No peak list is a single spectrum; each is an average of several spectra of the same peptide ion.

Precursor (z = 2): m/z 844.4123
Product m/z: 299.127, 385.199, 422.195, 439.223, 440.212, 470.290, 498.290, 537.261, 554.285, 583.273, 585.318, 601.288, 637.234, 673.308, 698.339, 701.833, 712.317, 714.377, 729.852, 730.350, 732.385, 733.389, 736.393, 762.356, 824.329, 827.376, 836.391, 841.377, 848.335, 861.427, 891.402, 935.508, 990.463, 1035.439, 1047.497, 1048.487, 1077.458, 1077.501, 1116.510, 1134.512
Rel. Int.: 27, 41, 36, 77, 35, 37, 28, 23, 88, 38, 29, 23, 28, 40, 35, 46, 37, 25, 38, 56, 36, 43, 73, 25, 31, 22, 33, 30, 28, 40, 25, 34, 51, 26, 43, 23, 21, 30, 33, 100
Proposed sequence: VVGELSFEEGSPNLNP
Confidence in the match: 0.99
Chemical formula: C74H114N18O27 | Calculated mass: 1686.8101 Da
Assignments: 299.127 -> SPN internal, 385.199 -> b4+, 439.223 -> y4-H2O+, 440.212 -> y4-NH3+, 470.290 -> a5+, 498.290 -> b5+, 537.261 -> y5-NH3+, 554.285 -> y5+, 585.318 -> b6+, 698.339 -> y7+, 714.377 -> b7-H2O+, 732.385 -> b7+, 827.376 -> y8+, 861.427 -> b8+, 990.463 -> b9+, 1047.497 -> b10+, 1048.487 -> b10+ isotope, 1116.510 -> b11-H2O+, 1134.512 -> b11+

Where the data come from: Material from Zea mays was analysed. Fragmentation by CID.